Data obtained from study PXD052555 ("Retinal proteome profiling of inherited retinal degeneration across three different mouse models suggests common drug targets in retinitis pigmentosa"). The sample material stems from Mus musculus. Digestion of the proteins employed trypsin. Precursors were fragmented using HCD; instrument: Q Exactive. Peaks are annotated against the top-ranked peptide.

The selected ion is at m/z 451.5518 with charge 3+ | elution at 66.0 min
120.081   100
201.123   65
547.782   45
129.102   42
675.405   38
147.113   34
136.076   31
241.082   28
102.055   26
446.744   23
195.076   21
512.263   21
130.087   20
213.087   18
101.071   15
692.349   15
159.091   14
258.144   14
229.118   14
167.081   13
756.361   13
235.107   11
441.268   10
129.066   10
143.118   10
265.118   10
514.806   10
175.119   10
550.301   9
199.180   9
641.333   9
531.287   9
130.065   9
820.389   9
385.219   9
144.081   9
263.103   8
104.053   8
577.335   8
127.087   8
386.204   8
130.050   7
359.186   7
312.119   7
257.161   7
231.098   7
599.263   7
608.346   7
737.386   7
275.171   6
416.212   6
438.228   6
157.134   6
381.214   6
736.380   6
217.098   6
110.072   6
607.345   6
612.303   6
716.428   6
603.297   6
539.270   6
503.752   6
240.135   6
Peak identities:
147.11 → y1
275.17 → y2
550.30 → y4
736.38 → y5
446.74 → y6(2+)
512.26 → y7(2+)
547.78 → y8(2+)
612.30 → y9(2+)
129.10 → y1-H2O
130.09 → y1-NH3
257.16 → y2-H2O
258.14 → y2-NH3
385.22 → y3-H2O
386.20 → y3-NH3
438.23 → y6-NH3(2+)
503.75 → y7-NH3(2+)
539.27 → y8-NH3(2+)
603.30 → y9-H2O(2+)
241.08 → b2-H2O
312.12 → b3-H2O
599.26 → b5-H2O
102.06 → a1
231.10 → a2
359.19 → AMR internal
101.07 → immonium Q
104.05 → immonium M
120.08 → immonium F
159.09 → immonium W
Peptide matches:
1) EEAMRWFQQK, probability 99%
Chemical formula: C60H89N17O17S
Calculated mass: 1351.6343 Da
Intensity explained: 52%
Bonds covered: 8 of 9
From protein: Large ribosomal subunit protein uL5 (Rpl11, Q9CXW4)
Position in protein: 160-169
Species: Mus musculus
Measured neutral mass: 1351.634 Da
Residues whose order the peaks leave open: F7-Q8